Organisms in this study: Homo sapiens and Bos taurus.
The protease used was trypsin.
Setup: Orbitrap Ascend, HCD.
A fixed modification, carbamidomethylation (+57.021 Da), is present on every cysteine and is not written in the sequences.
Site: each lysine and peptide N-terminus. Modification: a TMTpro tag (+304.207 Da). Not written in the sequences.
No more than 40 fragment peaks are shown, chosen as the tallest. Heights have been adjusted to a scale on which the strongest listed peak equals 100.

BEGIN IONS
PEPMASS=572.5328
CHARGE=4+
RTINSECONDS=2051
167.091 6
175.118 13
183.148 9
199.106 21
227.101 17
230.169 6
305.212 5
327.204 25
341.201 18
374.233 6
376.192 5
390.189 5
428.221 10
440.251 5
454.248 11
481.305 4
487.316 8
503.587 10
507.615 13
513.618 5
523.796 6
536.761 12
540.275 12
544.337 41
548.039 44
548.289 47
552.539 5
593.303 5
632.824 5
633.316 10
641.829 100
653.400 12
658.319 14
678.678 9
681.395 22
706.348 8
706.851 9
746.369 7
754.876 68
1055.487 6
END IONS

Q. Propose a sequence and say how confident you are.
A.
- S[Phospho]LGHPEPLSNGRPQGNSR 0.99

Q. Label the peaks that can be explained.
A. y1 (175.12) | int(PE-CO) (199.11) | int(PE) (227.10) | cleaved tag (305.21) | b4-H3PO4++ (341.20) | y3 (376.19) | b4++ (390.19) | y12+++ (428.22) | b6-H3PO4++ (454.25) | b2-H3PO4 (487.32) | y14+++ (503.59) | y10++ (536.76) | b3-H3PO4 (544.34) | precursor-H3PO4++++ (548.04) | precursor-H3PO4++++ 13C (548.29) | y11++ (593.30) | y12-H2O++ (632.82) | y12-NH3++ (633.32) | y12++ (641.83) | y6 (658.32) | b4-H3PO4 (681.40) | y13++ (706.35) | y13++ 13C (706.85) | y14-NH3++ (746.37) | y14++ (754.88) | y10-NH3 (1055.49)

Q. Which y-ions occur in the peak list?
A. y1, y3, y6, y10, y11, y12, y13 and y14.

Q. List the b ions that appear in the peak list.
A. b4.

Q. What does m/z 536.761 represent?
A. Ion y10++ is the peak at m/z 536.761: the last 10 residues (SNGRPQGNSR), charge 2+.